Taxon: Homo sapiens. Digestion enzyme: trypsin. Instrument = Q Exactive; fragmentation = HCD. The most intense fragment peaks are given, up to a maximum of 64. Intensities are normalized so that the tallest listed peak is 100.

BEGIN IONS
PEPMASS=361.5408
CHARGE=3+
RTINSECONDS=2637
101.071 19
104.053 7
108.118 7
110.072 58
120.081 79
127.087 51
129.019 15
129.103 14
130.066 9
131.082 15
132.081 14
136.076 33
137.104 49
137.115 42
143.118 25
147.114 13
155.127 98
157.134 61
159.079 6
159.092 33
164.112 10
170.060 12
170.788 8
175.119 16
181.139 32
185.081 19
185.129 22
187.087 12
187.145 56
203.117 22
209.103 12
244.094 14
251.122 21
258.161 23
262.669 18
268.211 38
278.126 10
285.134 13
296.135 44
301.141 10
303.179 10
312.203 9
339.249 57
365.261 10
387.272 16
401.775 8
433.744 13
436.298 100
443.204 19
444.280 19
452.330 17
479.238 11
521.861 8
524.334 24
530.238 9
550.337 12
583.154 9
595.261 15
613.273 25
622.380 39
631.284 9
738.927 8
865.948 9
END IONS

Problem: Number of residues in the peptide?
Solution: 10 amino acid residues.

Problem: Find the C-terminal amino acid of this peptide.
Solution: Residue: lysine (K).

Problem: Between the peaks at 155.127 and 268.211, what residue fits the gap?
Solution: The observed gap, 113.084, agrees with the residue mass of leucine or isoleucine (L/I), 113.084.

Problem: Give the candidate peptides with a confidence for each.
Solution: SAHFSTLAIK(+8)
Chance of being right: 99%

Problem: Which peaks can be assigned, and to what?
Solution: 110.072 is H immonium, 120.081 is F immonium, 131.082 is a2, 137.115 is y1-H2O, 155.127 is y1, 159.079 is b2, 268.211 is y2, 278.126 is b3-H2O, 296.135 is b3, 339.249 is y3, 443.204 is b4, 452.330 is y4, 530.238 is b5, 613.273 is b6-H2O, 631.284 is b6

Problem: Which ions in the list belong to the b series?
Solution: b2, b3, b4, b5 and b6.